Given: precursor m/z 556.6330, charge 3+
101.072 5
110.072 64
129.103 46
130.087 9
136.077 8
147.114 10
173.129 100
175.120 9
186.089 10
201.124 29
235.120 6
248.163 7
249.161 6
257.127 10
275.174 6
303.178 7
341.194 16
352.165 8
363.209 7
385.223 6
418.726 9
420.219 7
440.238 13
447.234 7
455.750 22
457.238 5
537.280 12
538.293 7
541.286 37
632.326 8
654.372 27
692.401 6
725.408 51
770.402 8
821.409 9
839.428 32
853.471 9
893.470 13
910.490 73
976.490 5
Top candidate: KYISTVHPEIDHTK
Chance of being right: 99%
Mass error: +5.6 ppm
Bonds covered: 7 of 13
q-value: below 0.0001
Source protein: Threonine dehydratase, mitochondrial (ILV1, P00927)
Location: 348-361
Protein's organism: Saccharomyces cerevisiae
Annotation: {"110.072": "immonium H", "129.103": "y1-H2O", "130.087": "y1-NH3", "136.077": "immonium Y", "147.114": "y1", "248.163": "y2", "385.223": "y3", "420.219": "y7++", "632.326": "y11++", "692.401": "b6", "770.402": "y13++", "839.428": "y7", "976.490": "y8"}

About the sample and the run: Species sampled: Saccharomyces cerevisiae. Sample details: material: mitochondria; genotype: fmp40 deletion; method: Orbitrap Exploris 480, DDA positive mode. Protease for the digest: trypsin. Tandem mass spectra were obtained by HCD.